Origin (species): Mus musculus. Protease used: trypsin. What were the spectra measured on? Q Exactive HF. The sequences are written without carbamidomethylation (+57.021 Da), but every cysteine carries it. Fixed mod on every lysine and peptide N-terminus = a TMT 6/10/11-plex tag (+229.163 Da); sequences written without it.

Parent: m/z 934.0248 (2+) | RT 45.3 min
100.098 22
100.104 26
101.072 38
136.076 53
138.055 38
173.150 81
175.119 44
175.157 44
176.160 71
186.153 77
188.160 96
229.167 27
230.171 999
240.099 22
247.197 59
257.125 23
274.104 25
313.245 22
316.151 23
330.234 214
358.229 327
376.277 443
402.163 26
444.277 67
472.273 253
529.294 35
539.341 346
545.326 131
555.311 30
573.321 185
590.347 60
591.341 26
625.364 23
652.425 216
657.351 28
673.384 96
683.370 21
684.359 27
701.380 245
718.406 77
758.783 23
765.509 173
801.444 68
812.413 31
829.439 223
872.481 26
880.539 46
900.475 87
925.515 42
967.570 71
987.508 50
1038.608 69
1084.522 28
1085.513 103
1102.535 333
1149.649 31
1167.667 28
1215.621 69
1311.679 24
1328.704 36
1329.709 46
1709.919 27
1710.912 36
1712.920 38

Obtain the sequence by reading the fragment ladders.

Precursor neutral mass is 1866.035 Da (m/z 934.0248, charge state 2+).

With water plus a proton (19.018) as the starting point, the y ladder from the C-terminus reads:
y1 376.277: +357.259 = K(+229.16)
y2 539.341: +163.064 = Y
y3 652.425: +113.084 = L/I
y4 765.509: +113.084 = L/I
y5 880.539: +115.030 = D
y6 967.570: +87.031 = S
y7 1038.608: +71.038 = A
Last y ion to whole peptide (MH+): 828.43 = an open gap

b series, read from the N-terminus, beginning at a proton (1.007):
b1 358.229: +357.222 = Q with the terminal +229.16
b2 472.273: +114.044 = N
b3 573.321: +101.048 = T
b4 701.380: +128.059 = Q
b5 829.439: +128.059 = Q
b6 900.475: +71.036 = A
b7 987.508: +87.033 = S
b8 1102.535: +115.027 = D
b9 1215.621: +113.086 = L/I
b10 1328.704: +113.083 = L/I
End of the b ladder to MH+ - H2O: 520.33 = possibly K(+229.16) + Y

Calculated mass 1866.025 Da; matched peptide QNTQQASDILYK. The ladders do not distinguish L from I.

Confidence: confident, 99%
Matched peaks: 230.171 = whole tag, 376.277 = y1+, 539.341 = y2+, 1102.535 = b8+, 358.229 = b1+, 472.273 = b2+, 701.380 = b4+, 829.439 = b5+, 652.425 = y3+, 330.234 = a1+, 573.321 = b3+, 765.509 = y4+, 545.326 = a3+, 1085.513 = b8-NH3+, 673.384 = a4+, 900.475 = b6+, 967.570 = y6+, 1215.621 = b9+, 1038.608 = y7+, 801.444 = a5+, 444.277 = a2+, 136.076 = immonium Y, 987.508 = b7+, 880.539 = y5+, 1329.709 = b10+ M+1, 925.515 = precursor-NH3++, 101.072 = immonium Q, 1328.704 = b10+, 812.413 = b5-NH3+, 555.311 = b3-H2O+, 1084.522 = b8-H2O+, 684.359 = b4-NH3+, 402.163 = internal QASD, 872.481 = a6+, 274.104 = internal ASD, 1311.679 = b10-NH3+, 257.125 = internal QQ, 316.151 = internal SDI, 683.370 = b4-H2O+